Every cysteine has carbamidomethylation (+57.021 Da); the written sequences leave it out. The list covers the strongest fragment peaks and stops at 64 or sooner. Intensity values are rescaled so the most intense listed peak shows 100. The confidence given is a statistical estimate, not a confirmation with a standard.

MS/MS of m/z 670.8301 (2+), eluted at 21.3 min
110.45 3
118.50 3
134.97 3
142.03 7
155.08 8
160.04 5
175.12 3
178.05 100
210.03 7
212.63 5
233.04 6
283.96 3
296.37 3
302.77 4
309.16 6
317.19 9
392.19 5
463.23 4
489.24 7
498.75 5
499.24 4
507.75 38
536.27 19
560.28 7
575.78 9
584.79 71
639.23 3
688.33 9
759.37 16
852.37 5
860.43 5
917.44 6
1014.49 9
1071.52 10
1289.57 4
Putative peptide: TAPGPGTAQAGDAAR (99%)
PTMs: none
Chemical formula: C54H89N19O21
Share of listed intensity explained: 60%
Cleavages seen: 11 of 14
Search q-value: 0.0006
Measured neutral mass: 1339.646 Da
Residues the ladder does not order: T1-A2, G11-D12
What each peak is:
mz,ion
155.08,b(2)-H2O
175.12,y(1)
309.16,b(4)-H2O
317.19,y(3)
463.23,b(6)-H2O
489.24,y(5)
498.75,y(11)-H2O++
499.24,y(11)-NH3++
507.75,y(11)++
536.27,y(12)++
560.28,y(6)
575.78,y(13)-H2O++
584.79,y(13)++
688.33,y(7)
759.37,y(8)
860.43,y(9)
917.44,y(10)
1014.49,y(11)
1071.52,y(12)

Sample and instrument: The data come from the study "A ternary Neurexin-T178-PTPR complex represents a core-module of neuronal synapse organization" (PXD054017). The study's record names Mus musculus and Rattus norvegicus. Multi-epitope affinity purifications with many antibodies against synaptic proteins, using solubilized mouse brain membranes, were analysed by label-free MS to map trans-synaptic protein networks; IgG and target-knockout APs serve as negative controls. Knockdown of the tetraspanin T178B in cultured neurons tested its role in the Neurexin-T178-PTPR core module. Sample conditions: genotype: T178B knockdown (shRNA); treatment: affinity purification with anti-PTPRS; method: Q Exactive HF-X, HCD top25. Digest: trypsin.